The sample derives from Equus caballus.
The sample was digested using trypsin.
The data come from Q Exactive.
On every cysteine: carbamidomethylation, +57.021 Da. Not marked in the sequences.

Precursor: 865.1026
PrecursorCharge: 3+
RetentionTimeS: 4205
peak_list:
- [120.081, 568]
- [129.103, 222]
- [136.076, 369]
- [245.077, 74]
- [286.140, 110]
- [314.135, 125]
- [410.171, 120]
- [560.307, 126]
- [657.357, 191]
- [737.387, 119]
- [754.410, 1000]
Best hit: EGVYTVFAPTDEAFQALPPGELNK
ID confidence: 60%
Peaks accounted for: y7 (754.410), F immonium (120.081), Y immonium (136.076), y1-H2O (129.103), y6 (657.357), y5 (560.307), PTD internal (314.135), y7-NH3 (737.387), b3 (286.140), DE internal (245.077)